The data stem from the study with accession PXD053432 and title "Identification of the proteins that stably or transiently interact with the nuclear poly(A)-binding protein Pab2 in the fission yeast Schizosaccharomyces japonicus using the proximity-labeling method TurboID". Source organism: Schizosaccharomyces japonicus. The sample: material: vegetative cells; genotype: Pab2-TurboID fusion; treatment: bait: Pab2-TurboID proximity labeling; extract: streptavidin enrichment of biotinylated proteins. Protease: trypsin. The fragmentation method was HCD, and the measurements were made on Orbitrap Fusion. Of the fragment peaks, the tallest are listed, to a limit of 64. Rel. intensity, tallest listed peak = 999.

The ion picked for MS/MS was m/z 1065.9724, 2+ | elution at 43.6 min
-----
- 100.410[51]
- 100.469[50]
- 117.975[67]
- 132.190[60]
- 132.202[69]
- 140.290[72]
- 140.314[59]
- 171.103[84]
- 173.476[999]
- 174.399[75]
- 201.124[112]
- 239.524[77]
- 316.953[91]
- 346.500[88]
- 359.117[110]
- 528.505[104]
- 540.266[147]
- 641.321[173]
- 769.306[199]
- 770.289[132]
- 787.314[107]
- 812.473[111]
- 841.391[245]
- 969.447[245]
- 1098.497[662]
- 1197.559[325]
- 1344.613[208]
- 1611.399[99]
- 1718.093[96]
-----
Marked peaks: 201.124 a2+; 359.117 EDN internal; 540.266 y4+; 641.321 y5+; 769.306 b7-H2O+; 770.289 b7-NH3+; 787.314 b7+; 841.391 y7+; 969.447 y8+; 1098.497 y9+; 1197.559 y10+; 1344.613 y11+
Proposed peptides:
- EVAEDNEFVEQAETYETK (90%)
Formula: C91H135N21O38
Monoisotopic mass: 2129.9277 Da
Error: +1.2 ppm
Bond coverage: 7 of 17
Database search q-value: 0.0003
Species: Schizosaccharomyces japonicus
Order taken from the database: E1-E7, A12-E13, Y15-K18